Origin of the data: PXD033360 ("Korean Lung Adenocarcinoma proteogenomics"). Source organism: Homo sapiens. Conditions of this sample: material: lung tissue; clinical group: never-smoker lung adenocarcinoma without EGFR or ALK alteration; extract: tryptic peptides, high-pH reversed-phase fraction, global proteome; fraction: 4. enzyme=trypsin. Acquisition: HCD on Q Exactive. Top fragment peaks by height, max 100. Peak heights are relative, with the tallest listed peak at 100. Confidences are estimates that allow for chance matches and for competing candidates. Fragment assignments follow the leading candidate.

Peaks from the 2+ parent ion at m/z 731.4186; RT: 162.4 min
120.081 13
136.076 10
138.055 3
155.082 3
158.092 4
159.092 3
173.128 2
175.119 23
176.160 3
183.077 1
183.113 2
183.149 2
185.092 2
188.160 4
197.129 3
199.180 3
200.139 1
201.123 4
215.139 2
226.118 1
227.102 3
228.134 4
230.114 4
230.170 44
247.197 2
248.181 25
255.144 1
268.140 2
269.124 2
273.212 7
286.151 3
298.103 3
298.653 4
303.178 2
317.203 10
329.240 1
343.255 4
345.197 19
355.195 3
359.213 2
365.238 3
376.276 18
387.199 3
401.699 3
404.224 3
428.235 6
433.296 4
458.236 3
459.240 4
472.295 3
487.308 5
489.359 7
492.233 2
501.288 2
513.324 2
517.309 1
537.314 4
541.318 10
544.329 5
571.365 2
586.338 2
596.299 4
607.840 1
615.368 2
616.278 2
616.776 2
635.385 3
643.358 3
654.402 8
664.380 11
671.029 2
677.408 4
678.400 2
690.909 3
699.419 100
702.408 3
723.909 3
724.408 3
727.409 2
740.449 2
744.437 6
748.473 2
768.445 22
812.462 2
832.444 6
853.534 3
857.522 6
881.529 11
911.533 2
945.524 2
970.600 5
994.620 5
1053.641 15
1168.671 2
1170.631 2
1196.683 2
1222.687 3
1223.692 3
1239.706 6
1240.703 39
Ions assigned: 175.119: y1 +R; 303.178: y2 +Q; 404.224: y3 +T; 517.309: y4 +L; 744.437: y6 +NI; 857.522: y7 +I; 970.600: y8 +L; 345.197: b1 +[TMT6plex]-D; 492.233: b2 +M[Oxidation]; 832.444: b5 +LIN; 945.524: b6 +I; 158.092: y1-NH3; 286.151: y2-NH3; 387.199: y3-NH3; 727.409: y6-NH3; 1053.641: y9-CH4SO; 428.235: b2-CH4SO; 541.318: b3-CH4SO; 654.402: b4-CH4SO; 768.445: b5-CH4SO; 881.529: b6-CH4SO; 994.620: b7-CH4SO; 317.203: a1; 699.419: precursor-CH4SO²⁺; 230.170: intact tag
Assignment: [TMT6plex]-DM[Oxidation]LINILTQR
Chance of being right: 99%
PTMs: a TMT 6/10/11-plex tag on the N-terminus and oxidation on M2
Molecular formula: C60[13C]4H113N16[15N]O19S
Theoretical neutral mass: 1460.8224 Da
Intensity explained: 51%
Cleavages seen: 9 of 9
Protein match: Annexin A10 (ANXA10, Q9UJ72)
Precursor neutral mass: 1460.823 Da